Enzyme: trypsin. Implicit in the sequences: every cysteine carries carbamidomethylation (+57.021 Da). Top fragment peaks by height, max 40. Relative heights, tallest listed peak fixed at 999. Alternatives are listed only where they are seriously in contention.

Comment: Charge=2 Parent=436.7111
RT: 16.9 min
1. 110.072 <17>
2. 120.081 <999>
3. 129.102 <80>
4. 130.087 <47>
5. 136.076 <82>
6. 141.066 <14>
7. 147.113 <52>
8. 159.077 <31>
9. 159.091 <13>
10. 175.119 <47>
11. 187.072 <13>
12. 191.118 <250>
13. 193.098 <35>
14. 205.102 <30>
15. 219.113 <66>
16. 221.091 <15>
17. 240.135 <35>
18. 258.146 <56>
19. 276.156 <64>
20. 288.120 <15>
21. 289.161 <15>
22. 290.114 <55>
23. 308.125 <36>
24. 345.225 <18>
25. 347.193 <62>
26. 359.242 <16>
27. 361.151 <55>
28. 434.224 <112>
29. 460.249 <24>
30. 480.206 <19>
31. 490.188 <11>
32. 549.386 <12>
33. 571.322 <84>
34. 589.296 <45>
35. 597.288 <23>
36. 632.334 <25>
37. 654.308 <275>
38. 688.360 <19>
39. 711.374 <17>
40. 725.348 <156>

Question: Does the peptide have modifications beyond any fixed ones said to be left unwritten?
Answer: No, nothing to report.

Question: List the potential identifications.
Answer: {"FAGYSAEK": 0.99}

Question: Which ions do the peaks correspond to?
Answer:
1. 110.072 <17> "?"
2. 120.081 <999> "immonium F"
3. 129.102 <80> "y1-H2O"
4. 130.087 <47> "y1-NH3"
5. 136.076 <82> "immonium Y"
6. 141.066 <14> "int(SA-H2O)"
7. 147.113 <52> "y1"
8. 159.077 <31> "int(SA)"
9. 159.091 <13> "?"
10. 175.119 <47> "?"
11. 187.072 <13> "?"
12. 191.118 <250> "a2"
13. 193.098 <35> "int(GY-CO)"
14. 205.102 <30> "?"
15. 219.113 <66> "b2"
16. 221.091 <15> "int(GY)"
17. 240.135 <35> "?"
18. 258.146 <56> "y2-H2O"
19. 276.156 <64> "y2"
20. 288.120 <15> "int(SAE)"
21. 289.161 <15> "?"
22. 290.114 <55> "int(GYS-H2O)"
23. 308.125 <36> "int(GYS)"
24. 345.225 <18> "?"
25. 347.193 <62> "y3"
26. 359.242 <16> "?"
27. 361.151 <55> "?"
28. 434.224 <112> "y4"
29. 460.249 <24> "?"
30. 480.206 <19> "?"
31. 490.188 <11> "?"
32. 549.386 <12> "?"
33. 571.322 <84> "?"
34. 589.296 <45> "?"
35. 597.288 <23> "y5"
36. 632.334 <25> "?"
37. 654.308 <275> "y6"
38. 688.360 <19> "?"
39. 711.374 <17> "?"
40. 725.348 <156> "y7"

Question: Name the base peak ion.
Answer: You are looking at immonium F at m/z 120.081, which corresponds to the immonium ion of phenylalanine.